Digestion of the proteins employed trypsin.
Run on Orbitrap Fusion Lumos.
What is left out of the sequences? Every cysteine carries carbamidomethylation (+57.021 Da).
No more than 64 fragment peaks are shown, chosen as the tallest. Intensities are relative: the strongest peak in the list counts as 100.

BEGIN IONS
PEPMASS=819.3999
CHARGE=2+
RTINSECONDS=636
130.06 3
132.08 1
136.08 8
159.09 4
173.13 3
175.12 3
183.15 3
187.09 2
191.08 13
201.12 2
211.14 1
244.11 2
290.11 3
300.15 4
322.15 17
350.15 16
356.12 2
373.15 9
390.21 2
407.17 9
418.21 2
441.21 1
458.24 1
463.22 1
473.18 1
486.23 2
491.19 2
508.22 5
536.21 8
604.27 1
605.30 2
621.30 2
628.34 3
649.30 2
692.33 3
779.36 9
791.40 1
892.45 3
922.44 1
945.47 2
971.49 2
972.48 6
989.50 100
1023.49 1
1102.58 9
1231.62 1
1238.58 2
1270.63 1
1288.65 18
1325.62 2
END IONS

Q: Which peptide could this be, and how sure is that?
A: YWGEIPISSSQTNR, near certain

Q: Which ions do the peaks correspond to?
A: 175.12 -> y1, 605.30 -> y5, 692.33 -> y6, 779.36 -> y7, 892.45 -> y8, 989.50 -> y9, 1102.58 -> y10, 1231.62 -> y11, 1288.65 -> y12, 350.15 -> b2, 407.17 -> b3, 536.21 -> b4, 649.30 -> b5, 971.49 -> y9-H2O, 972.48 -> y9-NH3, 1270.63 -> y12-H2O, 322.15 -> a2, 508.22 -> a4, 621.30 -> a5, 173.13 -> int. IS-CO, 183.15 -> int. IP-CO, 201.12 -> int. IS, 211.14 -> int. IP, 244.11 -> int. WG, 300.15 -> int. GEI, 373.15 -> int. WGE, 486.23 -> int. WGEI, 136.08 -> Imm-Y, 159.09 -> Imm-W

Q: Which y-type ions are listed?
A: y1, y5, y6, y7, y8, y9, y10, y11 and y12.

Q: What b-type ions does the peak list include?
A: b2, b3, b4 and b5.

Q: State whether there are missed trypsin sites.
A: None were missed.

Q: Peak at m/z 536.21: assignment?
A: The m/z 536.21 peak is b4, meaning the first 4 residues (YWGE), charge 1+.